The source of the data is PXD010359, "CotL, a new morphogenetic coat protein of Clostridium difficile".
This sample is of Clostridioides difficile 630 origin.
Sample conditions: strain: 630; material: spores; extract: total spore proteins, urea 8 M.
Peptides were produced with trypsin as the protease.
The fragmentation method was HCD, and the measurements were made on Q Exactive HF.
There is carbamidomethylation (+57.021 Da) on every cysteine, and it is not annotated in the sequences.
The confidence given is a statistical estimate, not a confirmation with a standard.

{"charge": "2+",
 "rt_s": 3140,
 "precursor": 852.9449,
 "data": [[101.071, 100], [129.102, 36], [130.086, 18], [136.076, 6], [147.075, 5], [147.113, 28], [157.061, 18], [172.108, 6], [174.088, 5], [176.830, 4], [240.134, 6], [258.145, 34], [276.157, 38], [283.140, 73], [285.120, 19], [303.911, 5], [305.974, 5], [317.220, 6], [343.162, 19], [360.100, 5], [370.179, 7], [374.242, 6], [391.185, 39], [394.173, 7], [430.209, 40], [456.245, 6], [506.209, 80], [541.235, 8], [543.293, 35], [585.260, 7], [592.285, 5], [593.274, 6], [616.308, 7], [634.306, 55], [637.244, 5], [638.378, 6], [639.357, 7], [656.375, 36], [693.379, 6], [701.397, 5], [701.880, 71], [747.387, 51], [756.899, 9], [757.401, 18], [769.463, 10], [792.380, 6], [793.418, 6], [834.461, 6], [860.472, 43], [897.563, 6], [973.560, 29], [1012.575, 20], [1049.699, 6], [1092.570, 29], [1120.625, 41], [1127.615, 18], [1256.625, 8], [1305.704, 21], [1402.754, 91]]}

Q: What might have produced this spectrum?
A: SSQPGQFIIIKN(+0.98)DEK (0.99)

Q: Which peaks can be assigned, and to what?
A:
y1	147.113
y2	276.157
y3	391.185
y4	506.209
y5	634.306
y6	747.387
y7	860.472
y8	973.560
y9	1120.625
y11	1305.704
y12	1402.754
y12^2	701.880
b6	585.260
y1-H2O	129.102
y1-NH3	130.086
y2-H2O	258.145
y12-NH3^2	693.379
y13-H2O^2	756.899
y13-NH3^2	757.401
b2-H2O	157.061
b3-H2O	285.120
a2	147.075
int. QPG	283.140
int. FII	374.242
int. PGQF	430.209
int. PGQFI	543.293
int. PGQFII	656.375
Imm-Q	101.071

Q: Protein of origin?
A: Ferredoxin--NADP(+) reductase subunit alpha (CD630_15360, Q18C55), residues 28 to 42.

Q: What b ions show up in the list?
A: b6.